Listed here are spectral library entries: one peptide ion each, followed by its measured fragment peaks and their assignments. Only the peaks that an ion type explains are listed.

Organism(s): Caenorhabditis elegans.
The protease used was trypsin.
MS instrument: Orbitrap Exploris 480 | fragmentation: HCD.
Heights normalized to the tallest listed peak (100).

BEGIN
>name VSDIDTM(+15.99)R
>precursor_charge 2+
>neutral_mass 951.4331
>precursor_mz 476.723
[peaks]
159.112|87 = a2
169.096|6 = b2-H2O
175.119|19 = y1
187.106|51 = b2
284.122|19 = b3-H2O
302.134|29 = b3
359.202|20 = y3-CH4SO
423.200|28 = y3
474.227|36 = y4-CH4SO
538.226|56 = y4
587.312|33 = y5-CH4SO
651.310|38 = y5
702.338|82 = y6-CH4SO
766.335|70 = y6
789.370|93 = y7-CH4SO
835.358|10 = y7-H2O
853.368|100 = y7
END
Probability: 99%

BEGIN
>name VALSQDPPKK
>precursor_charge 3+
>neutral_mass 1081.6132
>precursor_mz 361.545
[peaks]
129.102|8 = y1-H2O
130.086|4 = y1-NH3
143.117|39 = a2
147.112|7 = y1
157.133|35 = internal-AL-CO
171.112|24 = b2
173.128|8 = internal-LS-CO
183.111|1 = internal-LS-H2O
185.128|15 = internal-AL
198.086|2 = internal-SQ-H2O
201.122|8 = internal-LS
216.097|10 = internal-SQ
226.154|13 = internal-PK
235.158|18 = y4^2
244.091|8 = internal-QD
272.159|3 = internal-ALS
275.207|2 = y2
284.195|3 = b3
313.110|1 = internal-SQD-H2O
323.207|14 = internal-PPK
331.122|18 = internal-SQD
347.695|2 = y6-H2O^2
353.218|1 = b4-H2O
356.701|2 = y6^2
371.227|2 = b4
372.259|12 = y3
400.216|8 = y7^2
444.207|7 = internal-LSQD
447.754|1 = y8-H2O^2
451.301|5 = y4-H2O
456.759|3 = y8^2
469.311|100 = y4
483.271|2 = y9-H2O^2
492.278|3 = y9^2
566.330|2 = y5-H2O
584.340|7 = y5
694.383|2 = y6-H2O
695.374|3 = y6-NH3
712.396|8 = y6
781.423|2 = y7-H2O
782.407|2 = y7-NH3
799.425|39 = y7
END
Probability: 99%

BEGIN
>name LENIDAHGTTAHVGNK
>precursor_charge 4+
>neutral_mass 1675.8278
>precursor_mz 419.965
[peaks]
129.101|100 = y1-H2O
130.086|16 = y1-NH3
147.112|33 = y1
215.137|60 = a2
243.133|17 = b2
318.175|30 = y3
324.130|15 = internal-DAH
354.693|17 = y7-H2O^2
403.198|11 = y12^3
417.244|21 = y4
511.259|16 = y10^2
546.779|14 = y11^2
604.295|34 = y12^2
884.453|23 = y9
END
Probability: 99%